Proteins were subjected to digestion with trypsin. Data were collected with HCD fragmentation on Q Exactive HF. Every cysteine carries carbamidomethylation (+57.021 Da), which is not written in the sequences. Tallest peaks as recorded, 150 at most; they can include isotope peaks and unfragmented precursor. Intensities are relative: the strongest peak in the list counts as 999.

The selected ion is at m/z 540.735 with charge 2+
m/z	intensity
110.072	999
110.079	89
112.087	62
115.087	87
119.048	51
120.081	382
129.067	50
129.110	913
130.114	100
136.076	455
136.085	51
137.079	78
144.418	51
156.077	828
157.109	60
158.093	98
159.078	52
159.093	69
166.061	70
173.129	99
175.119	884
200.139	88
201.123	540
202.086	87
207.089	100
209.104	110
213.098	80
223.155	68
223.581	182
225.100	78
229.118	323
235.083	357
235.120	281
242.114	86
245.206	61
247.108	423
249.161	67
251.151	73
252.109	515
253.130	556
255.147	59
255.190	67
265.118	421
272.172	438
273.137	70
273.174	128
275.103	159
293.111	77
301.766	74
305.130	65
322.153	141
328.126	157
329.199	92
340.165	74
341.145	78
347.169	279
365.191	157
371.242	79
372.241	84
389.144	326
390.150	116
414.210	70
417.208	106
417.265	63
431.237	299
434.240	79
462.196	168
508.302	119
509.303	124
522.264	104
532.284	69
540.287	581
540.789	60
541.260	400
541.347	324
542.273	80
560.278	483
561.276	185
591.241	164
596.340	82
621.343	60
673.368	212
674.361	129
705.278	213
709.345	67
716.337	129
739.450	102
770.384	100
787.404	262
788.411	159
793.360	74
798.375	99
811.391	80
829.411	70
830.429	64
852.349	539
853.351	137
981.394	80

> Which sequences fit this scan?
VEFNEDGDR
P(correct): 99%
Other candidates: none close

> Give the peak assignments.
175.119 is y1, 201.123 is a2, 852.349 is y7, 120.081 is Imm-F, 229.118 is b2, 347.169 is y3, 705.278 is y6, 462.196 is y4, 591.241 is y5, 853.351 is y7 M+1, 158.093 is y1-NH3, 981.394 is y8, 112.087 is Imm-R-NH3, 157.109 is y1-H2O

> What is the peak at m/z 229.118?
Ion: b2. m/z: 229.118. Corresponds to the first 2 residues (VE), charge 1+.

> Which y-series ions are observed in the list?
y1, y3, y4, y5, y6, y7 and y8.

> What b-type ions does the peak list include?
b2.